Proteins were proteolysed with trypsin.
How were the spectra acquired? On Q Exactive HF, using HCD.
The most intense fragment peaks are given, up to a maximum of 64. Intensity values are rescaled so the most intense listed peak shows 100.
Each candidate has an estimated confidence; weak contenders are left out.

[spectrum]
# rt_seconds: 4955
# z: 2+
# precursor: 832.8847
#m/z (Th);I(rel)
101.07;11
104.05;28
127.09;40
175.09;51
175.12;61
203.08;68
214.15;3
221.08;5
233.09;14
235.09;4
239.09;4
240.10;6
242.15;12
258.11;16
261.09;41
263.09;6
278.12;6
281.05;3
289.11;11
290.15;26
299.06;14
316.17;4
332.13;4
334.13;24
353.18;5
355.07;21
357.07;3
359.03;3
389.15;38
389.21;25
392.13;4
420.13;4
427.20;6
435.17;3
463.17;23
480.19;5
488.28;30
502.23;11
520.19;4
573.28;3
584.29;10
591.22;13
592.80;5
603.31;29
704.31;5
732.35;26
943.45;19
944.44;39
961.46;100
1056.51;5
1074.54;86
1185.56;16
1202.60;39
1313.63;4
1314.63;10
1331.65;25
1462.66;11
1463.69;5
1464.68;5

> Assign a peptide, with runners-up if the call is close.
- AMMEQLQTEDVVDR (99%)

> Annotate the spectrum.
Q immonium at 101.07, M immonium at 104.05, a2 at 175.09, y1 at 175.12, b2 at 203.08, QL-CO internal at 214.15, ME-CO internal at 233.09, MM-CO internal at 235.09, EQ-H2O internal at 240.10, QL internal at 242.15, EQ internal at 258.11, ME internal at 261.09, MM internal at 263.09, y2 at 290.15, b3 at 334.13, MEQ internal at 389.15, y3 at 389.21, MME internal at 392.13, a4 at 435.17, b4 at 463.17, y4 at 488.28, MEQL internal at 502.23, MMEQ internal at 520.19, b5 at 591.22, y10-H2O++ at 592.80, y5 at 603.31, b6 at 704.31, y6 at 732.35, y8-H2O at 943.45, y8-NH3 at 944.44, y8 at 961.46, y9 at 1074.54, y10-NH3 at 1185.56, y10 at 1202.60, y11-H2O at 1313.63, y11-NH3 at 1314.63, y11 at 1331.65